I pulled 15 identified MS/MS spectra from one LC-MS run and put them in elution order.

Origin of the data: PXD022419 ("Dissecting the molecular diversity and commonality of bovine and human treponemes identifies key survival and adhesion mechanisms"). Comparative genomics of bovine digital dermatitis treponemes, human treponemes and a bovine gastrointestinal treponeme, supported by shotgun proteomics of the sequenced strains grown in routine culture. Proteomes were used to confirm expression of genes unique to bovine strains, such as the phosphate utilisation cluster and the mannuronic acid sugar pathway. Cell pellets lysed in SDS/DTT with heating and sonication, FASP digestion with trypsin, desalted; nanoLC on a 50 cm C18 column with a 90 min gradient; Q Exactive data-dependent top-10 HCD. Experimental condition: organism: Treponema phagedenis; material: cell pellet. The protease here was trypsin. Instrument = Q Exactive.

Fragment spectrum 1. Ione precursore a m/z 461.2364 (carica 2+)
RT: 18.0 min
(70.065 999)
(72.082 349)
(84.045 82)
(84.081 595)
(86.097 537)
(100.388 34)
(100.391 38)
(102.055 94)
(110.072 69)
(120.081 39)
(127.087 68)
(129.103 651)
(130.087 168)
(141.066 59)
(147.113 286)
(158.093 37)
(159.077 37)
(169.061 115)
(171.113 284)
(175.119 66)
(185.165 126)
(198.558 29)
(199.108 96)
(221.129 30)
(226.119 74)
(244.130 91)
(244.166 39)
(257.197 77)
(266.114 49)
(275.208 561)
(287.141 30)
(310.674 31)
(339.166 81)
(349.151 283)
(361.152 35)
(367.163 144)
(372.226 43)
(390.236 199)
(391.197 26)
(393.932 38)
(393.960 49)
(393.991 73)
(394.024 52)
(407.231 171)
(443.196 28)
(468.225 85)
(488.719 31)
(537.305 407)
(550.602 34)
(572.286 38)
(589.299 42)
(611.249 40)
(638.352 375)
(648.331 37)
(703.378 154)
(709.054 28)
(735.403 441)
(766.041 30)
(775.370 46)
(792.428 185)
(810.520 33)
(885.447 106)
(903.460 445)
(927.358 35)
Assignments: 147.113 y1, 275.208 y2, 390.236 y3, 537.305 y4, 638.352 y5, 735.403 y6, 792.428 y7, 775.370 b7, 129.103 y1-H2O, 130.087 y1-NH3, 257.197 y2-H2O, 372.226 y3-H2O, 310.674 y5-H2O²⁺, 169.061 b2-H2O, 266.114 b3-H2O, 367.163 b4-H2O, 102.055 a1, 159.077 a2, 171.113 int(PT-CO), 199.108 int(PT), 244.130 int(DK), 391.197 int(FDK), 589.299 int(PTFDK), 70.065 immonium P, 84.045 immonium E-H2O, 84.081 immonium K-NH3, 120.081 immonium F
ID: EGPTFDKK
Confidence in the match: almost certain
Precursor neutral mass: 920.458 Da

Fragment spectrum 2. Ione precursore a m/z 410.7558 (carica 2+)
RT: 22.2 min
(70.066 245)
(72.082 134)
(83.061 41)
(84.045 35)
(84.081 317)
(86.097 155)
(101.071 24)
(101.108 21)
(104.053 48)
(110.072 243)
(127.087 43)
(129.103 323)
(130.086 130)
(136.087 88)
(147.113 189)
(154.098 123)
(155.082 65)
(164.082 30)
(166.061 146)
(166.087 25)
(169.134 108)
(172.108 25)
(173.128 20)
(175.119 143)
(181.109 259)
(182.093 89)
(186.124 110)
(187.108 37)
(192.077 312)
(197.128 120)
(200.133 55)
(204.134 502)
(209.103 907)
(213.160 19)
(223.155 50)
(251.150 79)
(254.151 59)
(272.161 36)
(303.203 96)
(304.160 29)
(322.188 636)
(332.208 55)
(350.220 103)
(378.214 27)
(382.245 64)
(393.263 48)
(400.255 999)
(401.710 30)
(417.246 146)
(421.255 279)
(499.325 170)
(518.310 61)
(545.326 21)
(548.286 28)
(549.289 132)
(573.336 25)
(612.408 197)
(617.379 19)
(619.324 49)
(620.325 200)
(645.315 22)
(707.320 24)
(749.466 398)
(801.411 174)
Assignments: 147.113 y1, 204.134 y2, 303.203 y3, 400.255 y4, 499.325 y5, 612.408 y6, 749.466 y7, 209.103 b2, 322.188 b3, 421.255 b4, 518.310 b5, 617.379 b6, 129.103 y1-H2O, 130.086 y1-NH3, 186.124 y2-H2O, 187.108 y2-NH3, 382.245 y4-H2O, 181.109 a2, 393.263 a4, 169.134 int(VP-CO), 197.128 int(VP), 213.160 int(LV), 223.155 int(HL-CO), 251.150 int(HL), 254.151 int(PVG), 350.220 int(HLV), 70.066 immonium P, 72.082 immonium V, 84.081 immonium K-NH3, 86.097 immonium L/I, 101.108 immonium K, 110.072 immonium H
ID: AHLVPVGK
Confidence in the match: almost certain
Precursor neutral mass: 819.497 Da

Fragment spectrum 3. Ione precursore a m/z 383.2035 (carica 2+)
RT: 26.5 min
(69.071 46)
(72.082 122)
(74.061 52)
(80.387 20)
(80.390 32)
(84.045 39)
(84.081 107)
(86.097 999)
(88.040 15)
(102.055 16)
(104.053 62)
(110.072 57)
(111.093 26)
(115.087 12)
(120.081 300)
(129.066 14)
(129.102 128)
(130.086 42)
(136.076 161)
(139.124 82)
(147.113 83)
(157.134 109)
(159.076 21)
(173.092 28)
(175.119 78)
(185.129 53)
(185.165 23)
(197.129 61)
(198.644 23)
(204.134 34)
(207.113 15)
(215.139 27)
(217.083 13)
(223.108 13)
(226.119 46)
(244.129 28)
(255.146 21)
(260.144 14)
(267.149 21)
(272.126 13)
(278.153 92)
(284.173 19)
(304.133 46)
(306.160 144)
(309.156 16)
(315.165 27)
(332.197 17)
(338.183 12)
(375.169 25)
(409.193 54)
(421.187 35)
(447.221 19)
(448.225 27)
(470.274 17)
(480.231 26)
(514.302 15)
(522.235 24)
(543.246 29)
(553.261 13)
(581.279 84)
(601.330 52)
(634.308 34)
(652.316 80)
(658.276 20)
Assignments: 147.113 y1, 278.153 y2, 409.193 y3, 480.231 y4, 581.279 y5, 652.316 y6, 185.129 b2, 129.102 y1-H2O, 130.086 y1-NH3, 260.144 y2-H2O, 634.308 y6-H2O, 157.134 a2, 173.092 int(AT), 226.119 int(ATA-H2O), 244.129 int(ATA), 304.133 int(TAM), 375.169 int(ATAM), 74.061 immonium T, 84.081 immonium K-NH3, 86.097 immonium L/I, 104.053 immonium M
ID: IATAMMK
Confidence in the match: almost certain
Precursor neutral mass: 764.392 Da

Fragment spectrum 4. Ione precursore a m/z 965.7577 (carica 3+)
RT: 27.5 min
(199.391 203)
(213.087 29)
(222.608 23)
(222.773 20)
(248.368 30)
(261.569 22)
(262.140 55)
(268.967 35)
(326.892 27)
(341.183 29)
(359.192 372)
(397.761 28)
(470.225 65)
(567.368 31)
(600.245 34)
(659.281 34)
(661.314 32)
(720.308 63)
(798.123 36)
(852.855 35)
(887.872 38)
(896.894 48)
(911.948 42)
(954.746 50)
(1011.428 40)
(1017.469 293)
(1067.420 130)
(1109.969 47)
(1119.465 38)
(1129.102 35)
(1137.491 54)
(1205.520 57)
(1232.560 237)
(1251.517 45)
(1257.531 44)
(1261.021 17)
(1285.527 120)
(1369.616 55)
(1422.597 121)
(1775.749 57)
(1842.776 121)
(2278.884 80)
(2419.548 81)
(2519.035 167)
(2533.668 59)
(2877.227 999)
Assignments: 262.140 y2, 359.192 y3, 661.314 y6, 1017.469 y10, 1232.560 y13, 1369.616 y14, 1205.520 y23²⁺, 720.308 b13²⁺, 341.183 y3-H2O, 470.225 y4-NH3, 1067.420 b10-NH3, 1285.527 b12-NH3, 1422.597 b13-NH3, 887.872 b17-NH3²⁺, 213.087 int(PD)
ID: QGTAQHNSMEAFHSHGASPMGASSQPDK
Confidence in the match: highly likely
Precursor neutral mass: 2894.251 Da

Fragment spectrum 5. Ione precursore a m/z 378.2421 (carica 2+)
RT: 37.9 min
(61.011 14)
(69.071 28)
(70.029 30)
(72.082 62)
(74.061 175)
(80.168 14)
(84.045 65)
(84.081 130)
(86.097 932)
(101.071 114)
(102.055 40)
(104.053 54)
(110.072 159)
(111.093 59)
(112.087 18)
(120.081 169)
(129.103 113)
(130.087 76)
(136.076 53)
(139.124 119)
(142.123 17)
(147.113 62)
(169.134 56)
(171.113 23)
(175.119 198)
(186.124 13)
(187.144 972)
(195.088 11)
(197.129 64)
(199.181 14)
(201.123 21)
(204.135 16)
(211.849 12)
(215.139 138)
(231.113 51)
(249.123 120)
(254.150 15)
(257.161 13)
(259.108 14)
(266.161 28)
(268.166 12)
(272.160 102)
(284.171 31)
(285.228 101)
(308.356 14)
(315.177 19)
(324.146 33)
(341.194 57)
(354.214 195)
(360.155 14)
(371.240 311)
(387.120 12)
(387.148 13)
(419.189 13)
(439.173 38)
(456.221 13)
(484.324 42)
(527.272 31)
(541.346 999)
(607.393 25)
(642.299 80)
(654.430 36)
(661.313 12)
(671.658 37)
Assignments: 175.119 y1, 371.240 y3, 484.324 y4, 541.346 y5, 654.430 y6, 215.139 b2, 272.160 b3, 257.161 y2-NH3, 354.214 y3-NH3, 197.129 b2-H2O, 254.150 b3-H2O, 74.061 a1, 187.144 a2, 171.113 int(LG), 268.166 int(GIP), 72.082 immonium V, 86.097 immonium L/I, 112.087 immonium R-NH3
ID: TLGIPVR
Confidence in the match: almost certain
Precursor neutral mass: 754.470 Da

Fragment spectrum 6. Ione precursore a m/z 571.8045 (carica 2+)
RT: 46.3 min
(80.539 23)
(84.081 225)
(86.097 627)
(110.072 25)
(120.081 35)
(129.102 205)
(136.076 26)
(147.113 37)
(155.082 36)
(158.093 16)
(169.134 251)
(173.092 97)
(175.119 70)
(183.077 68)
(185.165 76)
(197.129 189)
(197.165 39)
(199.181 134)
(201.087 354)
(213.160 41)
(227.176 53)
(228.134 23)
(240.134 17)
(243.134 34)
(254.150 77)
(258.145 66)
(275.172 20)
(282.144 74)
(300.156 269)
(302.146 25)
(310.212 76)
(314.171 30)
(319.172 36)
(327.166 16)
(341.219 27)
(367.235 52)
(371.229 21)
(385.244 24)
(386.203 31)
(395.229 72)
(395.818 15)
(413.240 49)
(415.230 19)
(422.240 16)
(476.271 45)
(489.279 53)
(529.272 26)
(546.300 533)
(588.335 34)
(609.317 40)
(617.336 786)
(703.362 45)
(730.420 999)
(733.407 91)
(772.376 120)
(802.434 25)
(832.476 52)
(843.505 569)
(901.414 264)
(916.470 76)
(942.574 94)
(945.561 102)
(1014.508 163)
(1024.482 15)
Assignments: 175.119 y1, 609.317 y4, 772.376 y5, 901.414 y6, 1014.508 y7, 371.229 b3, 158.093 y1-NH3, 84.081 immonium K-NH3, 86.097 immonium L/I, 120.081 immonium F, 136.076 immonium Y
ID: KIEYFTWR
Confidence in the match: almost certain
Precursor neutral mass: 1141.594 Da
Another precursor seems to contribute: EAVILAGGLGSR, 2+, precursor 571.83. Ions: 201.087 b2, 300.156 b3, 319.172 y3, 413.240 b4, 489.279 y5, 546.300 y6, 617.336 y7, 730.420 y8, 843.505 y9, 942.574 y10

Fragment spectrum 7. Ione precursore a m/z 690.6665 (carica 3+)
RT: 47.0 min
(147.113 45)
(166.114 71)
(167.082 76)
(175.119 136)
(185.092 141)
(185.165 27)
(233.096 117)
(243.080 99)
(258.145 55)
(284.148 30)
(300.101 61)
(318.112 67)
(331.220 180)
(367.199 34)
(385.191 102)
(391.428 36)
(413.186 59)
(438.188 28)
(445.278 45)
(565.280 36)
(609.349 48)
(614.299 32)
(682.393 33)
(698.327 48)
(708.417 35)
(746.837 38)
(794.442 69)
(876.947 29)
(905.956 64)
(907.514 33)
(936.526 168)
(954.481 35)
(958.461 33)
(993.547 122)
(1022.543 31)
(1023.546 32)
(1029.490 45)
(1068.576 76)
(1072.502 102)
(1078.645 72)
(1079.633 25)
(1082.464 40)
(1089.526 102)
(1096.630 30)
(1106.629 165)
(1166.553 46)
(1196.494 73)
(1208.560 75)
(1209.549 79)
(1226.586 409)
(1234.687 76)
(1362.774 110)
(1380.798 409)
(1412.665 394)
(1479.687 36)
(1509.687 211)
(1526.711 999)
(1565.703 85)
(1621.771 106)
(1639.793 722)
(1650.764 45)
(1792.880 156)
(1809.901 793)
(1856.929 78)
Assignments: 175.119 y1, 331.220 y2, 166.114 y2²⁺, 1089.526 y9, 1226.586 y10, 1412.665 y11, 1526.711 y12, 1639.793 y13, 876.947 y14²⁺, 1809.901 y15, 318.112 b3, 958.461 y8-NH3, 1072.502 y9-NH3, 698.327 y11-NH3²⁺, 1509.687 y12-NH3, 1621.771 y13-H2O, 1792.880 y15-NH3, 243.080 b2-H2O, 300.101 b3-H2O, 413.186 b4-H2O, 233.096 a2, 438.188 int(NWH)
ID: EMGLINWHNSAEEIDRR
Confidence in the match: almost certain
Precursor neutral mass: 2068.978 Da

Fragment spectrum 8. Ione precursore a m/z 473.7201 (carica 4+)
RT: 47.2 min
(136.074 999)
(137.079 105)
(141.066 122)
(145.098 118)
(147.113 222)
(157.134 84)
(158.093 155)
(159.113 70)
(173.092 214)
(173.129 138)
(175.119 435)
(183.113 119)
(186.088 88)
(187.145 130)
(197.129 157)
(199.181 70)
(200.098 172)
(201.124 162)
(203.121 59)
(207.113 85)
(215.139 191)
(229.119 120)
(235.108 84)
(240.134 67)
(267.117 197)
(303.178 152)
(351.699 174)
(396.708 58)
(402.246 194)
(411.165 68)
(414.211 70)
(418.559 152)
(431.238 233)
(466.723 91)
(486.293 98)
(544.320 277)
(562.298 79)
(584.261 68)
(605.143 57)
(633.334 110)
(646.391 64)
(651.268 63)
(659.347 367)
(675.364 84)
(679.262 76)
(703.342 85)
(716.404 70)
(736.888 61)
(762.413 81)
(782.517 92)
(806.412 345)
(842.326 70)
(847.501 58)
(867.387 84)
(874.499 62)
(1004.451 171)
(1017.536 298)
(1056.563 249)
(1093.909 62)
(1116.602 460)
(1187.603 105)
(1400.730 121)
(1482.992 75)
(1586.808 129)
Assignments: 175.119 y1, 303.178 y2, 431.238 y3, 544.320 y4, 659.347 y5, 806.412 y6, 1056.563 y8, 1187.603 y9, 158.093 y1-NH3, 414.211 y3-NH3, 267.117 a2, 411.165 int(SDAH), 136.074 immonium Y, 137.079 immonium Y M+1
ID: MYSDAHMHIFDLQQR
Confidence in the match: almost certain
Precursor neutral mass: 1890.851 Da

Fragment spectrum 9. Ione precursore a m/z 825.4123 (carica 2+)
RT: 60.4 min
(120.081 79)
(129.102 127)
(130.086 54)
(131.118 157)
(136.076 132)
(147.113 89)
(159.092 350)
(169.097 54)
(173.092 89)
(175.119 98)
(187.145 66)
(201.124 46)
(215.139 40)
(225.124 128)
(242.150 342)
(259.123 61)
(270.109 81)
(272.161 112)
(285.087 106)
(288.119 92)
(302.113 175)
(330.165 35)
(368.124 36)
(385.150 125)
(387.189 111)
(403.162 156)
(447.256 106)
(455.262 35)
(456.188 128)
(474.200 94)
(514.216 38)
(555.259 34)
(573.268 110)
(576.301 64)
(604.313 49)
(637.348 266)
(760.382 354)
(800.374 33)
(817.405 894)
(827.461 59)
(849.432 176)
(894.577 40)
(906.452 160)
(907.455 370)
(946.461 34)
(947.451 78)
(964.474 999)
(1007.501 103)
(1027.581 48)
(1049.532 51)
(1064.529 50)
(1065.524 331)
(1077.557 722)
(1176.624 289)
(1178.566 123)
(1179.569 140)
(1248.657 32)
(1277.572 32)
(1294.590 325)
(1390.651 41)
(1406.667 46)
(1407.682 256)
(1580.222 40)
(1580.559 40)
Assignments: 147.113 y1, 447.256 y4, 576.301 y5, 760.382 y7, 817.405 y8, 964.474 y9, 1077.557 y10, 1176.624 y11, 302.113 b2, 403.162 b3, 474.200 b4, 573.268 b5, 129.102 y1-H2O, 130.086 y1-NH3, 800.374 y8-NH3, 946.461 y9-H2O, 947.451 y9-NH3, 385.150 b3-H2O, 456.188 b4-H2O, 555.259 b5-H2O, 173.092 int(TA), 270.109 int(DTA-H2O), 272.161 int(TAV), 288.119 int(DTA), 387.189 int(DTAV), 120.081 immonium F, 159.092 immonium W
ID: WDTAVIFGPSENSVK
Confidence in the match: almost certain
Precursor neutral mass: 1648.810 Da
Another precursor seems to contribute: LQLDNGTGPDLMFAR, 2+, precursor 824.41. Ions: 175.119 y1, 242.150 b2, 637.348 y5, 849.432 y7, 906.452 y8, 1007.501 y9, 1178.566 y11, 1406.667 y13

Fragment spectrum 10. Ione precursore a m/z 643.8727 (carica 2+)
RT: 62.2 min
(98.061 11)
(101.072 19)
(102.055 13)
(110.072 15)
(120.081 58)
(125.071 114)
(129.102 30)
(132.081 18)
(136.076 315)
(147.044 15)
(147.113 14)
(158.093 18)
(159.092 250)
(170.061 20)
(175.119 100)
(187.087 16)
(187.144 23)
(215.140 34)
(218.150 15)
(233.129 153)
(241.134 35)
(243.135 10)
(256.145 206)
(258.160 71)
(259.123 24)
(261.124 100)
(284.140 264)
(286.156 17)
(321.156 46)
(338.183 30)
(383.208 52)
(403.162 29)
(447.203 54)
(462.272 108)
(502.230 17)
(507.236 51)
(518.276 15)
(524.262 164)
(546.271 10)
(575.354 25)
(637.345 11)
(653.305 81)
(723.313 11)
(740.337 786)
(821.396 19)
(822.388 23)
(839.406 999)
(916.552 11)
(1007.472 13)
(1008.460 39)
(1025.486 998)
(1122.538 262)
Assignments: 147.113 y1, 218.150 y2, 462.272 y4, 575.354 y5, 916.552 y8, 243.135 b2, 129.102 y1-H2O, 215.140 a2, 101.072 immonium Q, 102.055 immonium E, 120.081 immonium F
ID: IEQDLIIPFAK
Confidence in the match: highly likely
Precursor neutral mass: 1285.731 Da
Another precursor seems to contribute: YPWVSEWYR, 2+, precursor 643.30. Ions: 175.119 y1, 261.124 b2, 338.183 y2, 447.203 b3, 524.262 y3, 546.271 b4, 653.305 y4, 740.337 y5, 839.406 y6, 1025.486 y7, 1122.538 y8

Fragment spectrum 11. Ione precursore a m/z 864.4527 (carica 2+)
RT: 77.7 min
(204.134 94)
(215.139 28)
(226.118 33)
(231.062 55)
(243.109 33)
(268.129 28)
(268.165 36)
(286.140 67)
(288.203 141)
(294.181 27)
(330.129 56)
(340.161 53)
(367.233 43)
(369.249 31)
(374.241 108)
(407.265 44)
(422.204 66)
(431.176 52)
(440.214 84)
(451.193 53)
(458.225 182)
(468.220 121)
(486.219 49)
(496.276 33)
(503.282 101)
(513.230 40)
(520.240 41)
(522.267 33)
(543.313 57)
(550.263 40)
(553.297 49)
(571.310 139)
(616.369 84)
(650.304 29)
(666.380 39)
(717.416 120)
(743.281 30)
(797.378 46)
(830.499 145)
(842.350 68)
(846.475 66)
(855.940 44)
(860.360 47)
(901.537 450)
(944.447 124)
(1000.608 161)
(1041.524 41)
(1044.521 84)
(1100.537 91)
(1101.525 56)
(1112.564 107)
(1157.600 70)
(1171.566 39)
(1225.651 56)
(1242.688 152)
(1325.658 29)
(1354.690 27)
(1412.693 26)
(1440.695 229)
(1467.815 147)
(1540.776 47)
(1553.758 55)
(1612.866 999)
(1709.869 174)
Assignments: 288.203 y2, 1242.688 y10, 1612.866 y14, 286.140 b3, 486.219 b5, 1440.695 b13, 1112.564 y9-NH3, 1225.651 y10-NH3, 1354.690 y11-NH3, 268.129 b3-H2O, 458.225 a5, 1412.693 a13, 855.940 precursor-NH3²⁺
ID: DGLAELAEEIRNELR
Confidence in the match: highly likely
Precursor neutral mass: 1726.891 Da
Another precursor seems to contribute: DDVTGTDGVFDPGANQVALTIEGIGK, 3+, precursor 863.76. Ions: 204.134 y2, 231.062 b2, 330.129 b3, 374.241 y4, 431.176 b4, 503.282 y5, 616.369 y6, 717.416 y7, 830.499 y8, 860.360 b9, 901.537 y9, 1000.608 y10, 1467.815 y15

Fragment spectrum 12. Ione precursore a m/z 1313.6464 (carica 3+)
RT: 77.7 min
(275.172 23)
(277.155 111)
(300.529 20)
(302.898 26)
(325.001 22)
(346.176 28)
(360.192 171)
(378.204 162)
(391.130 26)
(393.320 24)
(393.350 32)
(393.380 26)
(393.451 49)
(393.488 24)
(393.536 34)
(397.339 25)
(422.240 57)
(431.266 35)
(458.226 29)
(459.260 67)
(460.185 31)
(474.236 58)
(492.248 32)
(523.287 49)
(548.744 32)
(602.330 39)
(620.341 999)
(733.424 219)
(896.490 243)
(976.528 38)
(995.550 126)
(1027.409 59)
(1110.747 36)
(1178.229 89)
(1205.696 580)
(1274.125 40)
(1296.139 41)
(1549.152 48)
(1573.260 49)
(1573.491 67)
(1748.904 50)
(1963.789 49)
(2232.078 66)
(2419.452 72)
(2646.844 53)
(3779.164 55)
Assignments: 275.172 y2, 422.240 y3, 523.287 y4, 620.341 y5, 733.424 y6, 896.490 y7, 995.550 y8, 1205.696 y10, 277.155 b2, 378.204 b3, 602.330 y5-H2O, 360.192 b3-H2O, 459.260 b4-H2O, 346.176 int(PTF), 391.130 int(ETC(+57.02)), 458.226 int(TVQE), 460.185 int(C(+57.02)EGI), 474.236 int(PTFQ), 492.248 int(YTVQ)
ID: IYTVQETC(+57.02)EGIVADKPFGEGGFGYDPIVYLPTFQK
Confidence in the match: highly likely
Precursor neutral mass: 3937.917 Da

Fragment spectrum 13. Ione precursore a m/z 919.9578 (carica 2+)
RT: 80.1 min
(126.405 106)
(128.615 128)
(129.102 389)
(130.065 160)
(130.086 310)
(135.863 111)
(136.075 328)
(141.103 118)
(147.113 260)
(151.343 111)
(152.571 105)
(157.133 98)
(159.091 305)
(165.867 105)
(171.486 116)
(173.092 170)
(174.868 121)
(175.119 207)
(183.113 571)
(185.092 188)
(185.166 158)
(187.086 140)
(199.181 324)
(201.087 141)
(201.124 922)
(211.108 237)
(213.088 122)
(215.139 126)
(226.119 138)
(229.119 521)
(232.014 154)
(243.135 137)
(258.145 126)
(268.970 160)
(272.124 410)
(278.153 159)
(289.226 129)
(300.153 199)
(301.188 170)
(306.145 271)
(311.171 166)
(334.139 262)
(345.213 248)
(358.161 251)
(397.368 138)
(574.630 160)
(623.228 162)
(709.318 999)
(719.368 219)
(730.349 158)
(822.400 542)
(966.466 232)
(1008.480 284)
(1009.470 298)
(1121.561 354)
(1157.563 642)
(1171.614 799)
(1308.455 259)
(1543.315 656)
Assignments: 147.113 y1, 278.153 y2, 709.318 y7, 822.400 y8, 1008.480 y9, 1121.561 y10, 201.087 b2, 272.124 b3, 129.102 y1-H2O, 130.086 y1-NH3, 173.092 a2, 258.145 int(LGS), 300.153 int(AID), 334.139 int(DFA), 159.091 immonium W
ID: EAAIDFALWLGSSEAMK
Confidence in the match: almost certain
Precursor neutral mass: 1837.901 Da

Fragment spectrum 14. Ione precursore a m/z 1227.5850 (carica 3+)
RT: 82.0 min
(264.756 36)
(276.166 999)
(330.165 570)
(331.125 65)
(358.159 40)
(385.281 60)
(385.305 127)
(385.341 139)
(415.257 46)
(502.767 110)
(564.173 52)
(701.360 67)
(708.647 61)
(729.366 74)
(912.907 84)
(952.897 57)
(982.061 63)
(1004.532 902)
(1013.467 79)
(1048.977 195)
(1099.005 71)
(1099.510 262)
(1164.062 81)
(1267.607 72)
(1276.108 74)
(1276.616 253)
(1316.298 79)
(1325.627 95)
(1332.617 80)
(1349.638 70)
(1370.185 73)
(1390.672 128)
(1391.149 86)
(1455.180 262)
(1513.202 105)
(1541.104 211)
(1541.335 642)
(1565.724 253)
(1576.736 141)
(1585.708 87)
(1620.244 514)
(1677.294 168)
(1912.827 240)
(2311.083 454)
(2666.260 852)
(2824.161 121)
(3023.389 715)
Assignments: 276.166 y2, 701.360 y6, 1004.532 y8, 502.767 y8²⁺, 1349.638 y11, 1565.724 y13, 912.907 y16²⁺, 1099.005 y20²⁺, 1276.108 y23²⁺, 2666.260 y24, 3023.389 y27, 330.165 b3, 1332.617 y11-NH3, 1267.607 y23-NH3²⁺, 331.125 int(SQD), 358.159 int(DEI)
ID: TEVLSQDEIDQLLTAISSGDTDTEDFRPVNDTR
Confidence in the match: highly likely
Precursor neutral mass: 3679.733 Da

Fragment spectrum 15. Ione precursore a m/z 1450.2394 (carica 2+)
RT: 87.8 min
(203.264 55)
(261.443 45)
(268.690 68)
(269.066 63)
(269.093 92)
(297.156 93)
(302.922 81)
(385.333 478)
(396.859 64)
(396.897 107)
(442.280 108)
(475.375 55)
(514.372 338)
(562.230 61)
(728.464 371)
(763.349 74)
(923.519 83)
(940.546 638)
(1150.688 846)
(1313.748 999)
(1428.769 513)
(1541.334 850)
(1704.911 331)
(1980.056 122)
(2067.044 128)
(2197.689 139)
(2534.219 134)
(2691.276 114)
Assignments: 514.372 y4, 728.464 y6, 940.546 y8, 1150.688 y10, 1313.748 y11, 1428.769 y12, 1704.911 y14, 923.519 y8-NH3, 297.156 b3-H2O
ID: INSITESSFSEYLDYPLPDVDLLIR
Confidence in the match: highly likely
Precursor neutral mass: 2898.464 Da